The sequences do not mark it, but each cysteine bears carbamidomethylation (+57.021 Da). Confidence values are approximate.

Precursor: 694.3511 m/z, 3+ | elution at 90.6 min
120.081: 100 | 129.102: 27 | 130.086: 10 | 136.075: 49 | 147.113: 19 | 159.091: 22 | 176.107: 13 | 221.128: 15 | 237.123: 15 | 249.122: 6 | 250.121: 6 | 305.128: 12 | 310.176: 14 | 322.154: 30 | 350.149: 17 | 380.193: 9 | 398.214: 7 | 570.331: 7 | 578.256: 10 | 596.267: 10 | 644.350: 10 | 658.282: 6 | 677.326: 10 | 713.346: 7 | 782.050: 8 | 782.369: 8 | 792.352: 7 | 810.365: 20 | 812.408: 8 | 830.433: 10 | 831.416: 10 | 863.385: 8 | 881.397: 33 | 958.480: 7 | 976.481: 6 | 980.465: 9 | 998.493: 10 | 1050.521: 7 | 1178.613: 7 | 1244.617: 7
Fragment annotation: {"immonium F": 120.081, "immonium Y": 136.075, "a2+": 322.154, "y1-H2O+": 129.102, "immonium W": 159.091, "y1+": 147.113, "b2+": 350.149, "y6+": 830.433, "y1-NH3+": 130.086, "y5+": 644.350, "y3+": 398.214, "y7+": 958.480, "y10+": 1244.617}
Proposed sequence: WYIVGFATNAQWFVNHK (confidence 90%)
Chemical formula: C102H137N25O23
Intensity explained: 53%
Bond coverage: 7 of 16
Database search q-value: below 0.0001
From protein: Lipocalin (LIPO, E6ZIH5)
Location: 37-53

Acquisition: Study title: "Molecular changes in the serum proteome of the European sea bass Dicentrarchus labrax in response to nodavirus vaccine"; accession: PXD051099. Organism: Dicentrarchus labrax. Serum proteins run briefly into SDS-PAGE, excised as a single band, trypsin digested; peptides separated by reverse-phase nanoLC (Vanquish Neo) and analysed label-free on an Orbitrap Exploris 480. Recorded for this sample: material: blood serum. Proteolysis was carried out with trypsin. The peptides were measured on Orbitrap Exploris 480.